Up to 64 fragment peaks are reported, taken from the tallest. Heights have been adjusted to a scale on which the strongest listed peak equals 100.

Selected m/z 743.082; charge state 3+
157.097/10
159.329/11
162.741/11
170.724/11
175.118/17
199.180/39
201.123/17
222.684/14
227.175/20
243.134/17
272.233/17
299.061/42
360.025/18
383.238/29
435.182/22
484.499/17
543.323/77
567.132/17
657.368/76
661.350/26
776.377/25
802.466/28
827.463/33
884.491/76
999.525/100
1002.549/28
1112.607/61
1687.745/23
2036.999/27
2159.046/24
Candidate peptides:
1. LLLEVAYEAILDGGINPASLR (near certain, 99%)
Molecular formula: C101H167N25O31 | Calculated mass: 2226.2260 Da | Bonds covered: 10 of 20 | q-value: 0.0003 | Residues whose order the peaks leave open: L3-Y7, E8-A9, G14-I15, P17-L20
Fragment assignments:
157.097/10 (?)
159.329/11 (?)
162.741/11 (?)
170.724/11 (?)
175.118/17 (y1)
199.180/39 (a2)
201.123/17 (internal-SL)
222.684/14 (?)
227.175/20 (b2)
243.134/17 (internal-LE)
272.233/17 (?)
299.061/42 (?)
360.025/18 (?)
383.238/29 (?)
435.182/22 (?)
484.499/17 (?)
543.323/77 (y5)
567.132/17 (?)
657.368/76 (y6)
661.350/26 (?)
776.377/25 (?)
802.466/28 (b7)
827.463/33 (y8)
884.491/76 (y9)
999.525/100 (y10)
1002.549/28 (b9)
1112.607/61 (y11)
1687.745/23 (?)
2036.999/27 (?)
2159.046/24 (?)

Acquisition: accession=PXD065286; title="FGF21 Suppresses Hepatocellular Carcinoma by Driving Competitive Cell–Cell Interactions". Source organism: Canis lupus familiaris. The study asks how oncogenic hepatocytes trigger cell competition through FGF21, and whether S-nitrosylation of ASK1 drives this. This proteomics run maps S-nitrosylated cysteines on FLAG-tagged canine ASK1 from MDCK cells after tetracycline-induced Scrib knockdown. Experimental condition: strain: MDCK; material: cells; genotype: FLAG-tagged ASK1 stable expression with tetracycline-inducible Scrib shRNA; extract: biotin switch, anti-FLAG immunoprecipitation of ASK1, trypsin digest. enzyme=trypsin. The peptides were measured on Q Exactive.